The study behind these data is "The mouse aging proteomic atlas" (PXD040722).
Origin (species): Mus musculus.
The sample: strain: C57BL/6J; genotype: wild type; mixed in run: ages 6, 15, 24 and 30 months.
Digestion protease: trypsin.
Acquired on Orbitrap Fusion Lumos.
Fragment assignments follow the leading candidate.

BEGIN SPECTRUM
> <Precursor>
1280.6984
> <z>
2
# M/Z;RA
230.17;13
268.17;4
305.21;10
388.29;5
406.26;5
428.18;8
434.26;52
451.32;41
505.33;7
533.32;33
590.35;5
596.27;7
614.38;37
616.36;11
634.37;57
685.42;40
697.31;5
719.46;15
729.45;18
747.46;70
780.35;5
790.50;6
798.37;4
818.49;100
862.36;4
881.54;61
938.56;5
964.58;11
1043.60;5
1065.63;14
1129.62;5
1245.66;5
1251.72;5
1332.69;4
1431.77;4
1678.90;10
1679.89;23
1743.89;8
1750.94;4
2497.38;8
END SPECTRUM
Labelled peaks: int. PVA at 268.17 | whole tag at 305.21 | a1 at 406.26 | int. PGASD at 428.18 | b1 at 434.26 | y1 at 451.32 | a2 at 505.33 | b2 at 533.32 | y2 at 614.38 | b3-H2O at 616.36 | b3 at 634.37 | y3 at 685.42 | a4 at 719.46 | b4-H2O at 729.45 | b4 at 747.46 | a5 at 790.50 | b5 at 818.49 | y5 at 881.54 | y6-CH4SO at 964.58 | b8 at 1043.60 | y7-CH4SO at 1065.63 | y7 at 1129.62 | b10 at 1245.66 | y9-CH4SO at 1251.72 | b11 at 1332.69 | b12 at 1431.77 | y14-CH4SO at 1678.90
Proposed sequence: [+304.2071]-EVTLAPGASDSVTM[+15.9949]PVAYK[+304.2071] (confident, 99%)
Modifications: a TMTpro tag on the N-terminus, oxidation on M14 and a TMTpro tag on K19; Cleavages seen: 13 of 18; From protein: Protein-glutamine gamma-glutamyltransferase K (Tgm1, Q9JLF6); Species: Mus musculus; Measured neutral mass: 2559.382 Da